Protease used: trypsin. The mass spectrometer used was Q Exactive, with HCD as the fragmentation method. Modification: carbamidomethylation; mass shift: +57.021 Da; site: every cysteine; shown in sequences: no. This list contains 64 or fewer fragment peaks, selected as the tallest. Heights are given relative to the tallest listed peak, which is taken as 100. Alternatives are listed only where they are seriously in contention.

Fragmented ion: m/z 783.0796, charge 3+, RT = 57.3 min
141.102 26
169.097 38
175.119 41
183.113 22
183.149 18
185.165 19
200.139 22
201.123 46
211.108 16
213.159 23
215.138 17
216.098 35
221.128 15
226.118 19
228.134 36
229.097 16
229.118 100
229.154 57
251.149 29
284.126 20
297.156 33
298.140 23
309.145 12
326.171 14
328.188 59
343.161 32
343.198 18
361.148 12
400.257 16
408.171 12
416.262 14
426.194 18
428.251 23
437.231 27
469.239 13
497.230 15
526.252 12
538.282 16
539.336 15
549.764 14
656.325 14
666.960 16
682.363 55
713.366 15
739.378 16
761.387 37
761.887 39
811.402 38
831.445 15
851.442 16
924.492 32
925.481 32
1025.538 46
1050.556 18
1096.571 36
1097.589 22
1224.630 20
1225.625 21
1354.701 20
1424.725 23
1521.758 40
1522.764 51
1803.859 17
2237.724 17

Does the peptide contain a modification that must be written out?
No reportable modification.

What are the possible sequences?
VTNLDLVAPAEQATLEHEIQR
Conf.: secure, 99%

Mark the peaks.
  175.12 y1
  416.26 y3
  682.36 y5
  811.40 y6
  924.49 y7
  1025.54 y8
  1096.57 y9
  1224.63 y10
  1424.73 y12
  1521.76 y13
  761.39 y13^2+
  201.12 b2
  428.25 b4
  183.11 b2-H2O
  297.16 b3-H2O
  298.14 b3-NH3
  526.25 b5-NH3
  400.26 a4
  328.19 int(DLV)
  343.16 int(NLD)
  761.89 y13^2+ M+1
  1225.63 y10 M+1
  1522.76 y13 M+1